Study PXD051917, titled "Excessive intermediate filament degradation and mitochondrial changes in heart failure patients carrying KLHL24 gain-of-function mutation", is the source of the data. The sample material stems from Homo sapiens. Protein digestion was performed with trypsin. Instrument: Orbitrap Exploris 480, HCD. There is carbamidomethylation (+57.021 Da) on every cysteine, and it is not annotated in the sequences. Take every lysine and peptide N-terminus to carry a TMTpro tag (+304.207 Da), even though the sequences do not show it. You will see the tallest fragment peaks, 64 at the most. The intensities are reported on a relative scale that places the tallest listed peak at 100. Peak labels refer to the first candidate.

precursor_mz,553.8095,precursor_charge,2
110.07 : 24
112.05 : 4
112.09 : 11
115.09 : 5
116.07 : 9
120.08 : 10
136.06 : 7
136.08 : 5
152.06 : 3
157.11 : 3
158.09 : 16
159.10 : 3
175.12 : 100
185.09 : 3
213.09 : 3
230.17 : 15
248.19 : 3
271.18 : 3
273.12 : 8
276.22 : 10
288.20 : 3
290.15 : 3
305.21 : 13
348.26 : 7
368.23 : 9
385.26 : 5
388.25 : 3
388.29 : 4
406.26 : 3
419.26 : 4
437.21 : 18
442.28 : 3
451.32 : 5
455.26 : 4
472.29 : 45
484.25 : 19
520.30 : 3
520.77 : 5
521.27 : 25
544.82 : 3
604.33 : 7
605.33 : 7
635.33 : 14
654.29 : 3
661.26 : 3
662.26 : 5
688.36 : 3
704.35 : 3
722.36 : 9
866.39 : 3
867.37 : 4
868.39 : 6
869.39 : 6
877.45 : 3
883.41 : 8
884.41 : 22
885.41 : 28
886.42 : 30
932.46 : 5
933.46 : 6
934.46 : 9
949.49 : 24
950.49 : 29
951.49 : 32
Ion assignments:
  175.12 y1
  288.20 y2
  385.26 y3
  472.29 y4
  688.36 y6
  419.26 b1
  635.33 b3
  722.36 b4
  157.11 y1-H2O
  158.09 y1-NH3
  271.18 y2-NH3
  368.23 y3-NH3
  455.26 y4-NH3
  704.35 b4-H2O
  520.30 a2
  112.09 Imm-R-NH3
  305.21 intact tag
Assignment: NESSPIR
Posterior probability: 0.85
Other contenders: DSQSPLR (0.10)
Mods: only the fixed ones
Theoretical neutral mass: 1105.6052 Da
Error: -0.7 ppm
Cleavages seen: 5 of 6
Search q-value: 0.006
Source protein: M-phase phosphoprotein 9 (MPHOSPH9, Q99550)
Residues: 1004-1010
Protein's organism: Homo sapiens
Stretches of unproven order: E2-S3